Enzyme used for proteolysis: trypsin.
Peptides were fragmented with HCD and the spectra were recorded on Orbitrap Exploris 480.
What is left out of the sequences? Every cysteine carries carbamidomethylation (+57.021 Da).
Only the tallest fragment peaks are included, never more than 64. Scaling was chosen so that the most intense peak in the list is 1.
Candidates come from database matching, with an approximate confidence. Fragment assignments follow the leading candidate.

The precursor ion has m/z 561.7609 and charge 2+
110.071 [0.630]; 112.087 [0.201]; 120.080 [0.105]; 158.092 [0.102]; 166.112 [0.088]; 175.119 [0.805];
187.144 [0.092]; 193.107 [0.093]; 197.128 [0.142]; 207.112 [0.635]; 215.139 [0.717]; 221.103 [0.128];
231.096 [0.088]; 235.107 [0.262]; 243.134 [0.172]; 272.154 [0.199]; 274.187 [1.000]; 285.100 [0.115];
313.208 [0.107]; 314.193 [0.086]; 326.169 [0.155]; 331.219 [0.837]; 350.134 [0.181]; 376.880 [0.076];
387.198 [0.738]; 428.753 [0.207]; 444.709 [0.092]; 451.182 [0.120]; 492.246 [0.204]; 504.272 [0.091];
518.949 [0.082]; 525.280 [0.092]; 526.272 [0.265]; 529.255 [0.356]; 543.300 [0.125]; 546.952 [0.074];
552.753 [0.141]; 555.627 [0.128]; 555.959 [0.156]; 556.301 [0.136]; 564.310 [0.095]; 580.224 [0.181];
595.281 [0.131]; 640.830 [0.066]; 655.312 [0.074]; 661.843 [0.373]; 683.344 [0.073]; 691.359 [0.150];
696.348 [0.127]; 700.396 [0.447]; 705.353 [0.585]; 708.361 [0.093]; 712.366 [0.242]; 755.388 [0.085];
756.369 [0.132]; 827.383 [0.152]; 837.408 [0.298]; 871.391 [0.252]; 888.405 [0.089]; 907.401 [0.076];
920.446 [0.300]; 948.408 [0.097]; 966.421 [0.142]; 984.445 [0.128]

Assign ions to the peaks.
m/z 175.119: y1
m/z 331.219: y2
m/z 543.300: y4
m/z 272.154: y4(2+)
m/z 387.198: y6(2+)
m/z 444.709: y7(2+)
m/z 235.107: b2
m/z 350.134: b3
m/z 451.182: b4
m/z 580.224: b5
m/z 948.408: b8
m/z 158.092: y1-17
m/z 313.208: y2-18
m/z 314.193: y2-17
m/z 526.272: y4-17
m/z 655.312: y5-17
m/z 756.369: y6-17
m/z 871.391: y7-17
m/z 207.112: a2
m/z 552.753: precursor-18(2+)
m/z 112.087: immonium R-17
m/z 120.080: immonium F

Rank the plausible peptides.
SFDTEPDRR
Probability correct: 0.99